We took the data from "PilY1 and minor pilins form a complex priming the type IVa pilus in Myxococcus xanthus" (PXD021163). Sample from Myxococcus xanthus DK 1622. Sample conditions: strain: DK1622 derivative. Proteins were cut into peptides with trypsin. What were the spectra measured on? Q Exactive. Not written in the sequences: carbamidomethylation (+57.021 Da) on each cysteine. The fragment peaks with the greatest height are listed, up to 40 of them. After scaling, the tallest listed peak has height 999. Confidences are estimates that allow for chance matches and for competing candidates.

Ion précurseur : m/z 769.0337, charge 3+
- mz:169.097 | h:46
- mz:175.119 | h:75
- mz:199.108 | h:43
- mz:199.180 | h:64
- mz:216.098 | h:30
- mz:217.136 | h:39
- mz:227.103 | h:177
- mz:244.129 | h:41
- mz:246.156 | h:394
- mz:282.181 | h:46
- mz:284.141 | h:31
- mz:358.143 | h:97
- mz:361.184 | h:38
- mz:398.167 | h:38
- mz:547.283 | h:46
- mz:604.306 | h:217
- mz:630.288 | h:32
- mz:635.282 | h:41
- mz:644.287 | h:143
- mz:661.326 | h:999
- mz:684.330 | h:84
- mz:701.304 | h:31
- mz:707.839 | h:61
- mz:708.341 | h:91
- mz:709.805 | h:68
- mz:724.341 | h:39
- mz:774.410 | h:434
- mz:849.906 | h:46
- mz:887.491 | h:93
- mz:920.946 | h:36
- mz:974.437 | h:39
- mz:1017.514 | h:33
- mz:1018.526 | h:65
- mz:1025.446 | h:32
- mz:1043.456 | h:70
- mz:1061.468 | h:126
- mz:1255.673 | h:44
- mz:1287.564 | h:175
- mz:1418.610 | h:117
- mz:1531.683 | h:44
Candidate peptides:
- GPLGDHFYSSPEMLLGGSVDAR (0.99)
Theoretical neutral mass: 2304.0845 Da; Error: -2.3 ppm; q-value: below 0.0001; Organism: Myxococcus xanthus; Precursor neutral mass: 2304.079 Da; Stretches of unproven order: G1-F7, Y8-S9, P11-E12, S18-V19
Marked peaks:
- mz:169.097 | h:46 | label:?
- mz:175.119 | h:75 | label:y1
- mz:199.108 | h:43 | label:int. PE-CO
- mz:199.180 | h:64 | label:?
- mz:216.098 | h:30 | label:?
- mz:217.136 | h:39 | label:?
- mz:227.103 | h:177 | label:int. PE
- mz:244.129 | h:41 | label:int. GSV
- mz:246.156 | h:394 | label:y2
- mz:282.181 | h:46 | label:?
- mz:284.141 | h:31 | label:?
- mz:358.143 | h:97 | label:int. PEM
- mz:361.184 | h:38 | label:y3
- mz:398.167 | h:38 | label:?
- mz:547.283 | h:46 | label:y5
- mz:604.306 | h:217 | label:y6
- mz:630.288 | h:32 | label:?
- mz:635.282 | h:41 | label:b12-H2O++
- mz:644.287 | h:143 | label:b12++
- mz:661.326 | h:999 | label:y7
- mz:684.330 | h:84 | label:?
- mz:701.304 | h:31 | label:?
- mz:707.839 | h:61 | label:?
- mz:708.341 | h:91 | label:?
- mz:709.805 | h:68 | label:b13++
- mz:724.341 | h:39 | label:b7
- mz:774.410 | h:434 | label:y8
- mz:849.906 | h:46 | label:?
- mz:887.491 | h:93 | label:y9
- mz:920.946 | h:36 | label:?
- mz:974.437 | h:39 | label:b9
- mz:1017.514 | h:33 | label:?
- mz:1018.526 | h:65 | label:y10
- mz:1025.446 | h:32 | label:?
- mz:1043.456 | h:70 | label:b10-H2O
- mz:1061.468 | h:126 | label:b10
- mz:1255.673 | h:44 | label:?
- mz:1287.564 | h:175 | label:b12
- mz:1418.610 | h:117 | label:b13
- mz:1531.683 | h:44 | label:b14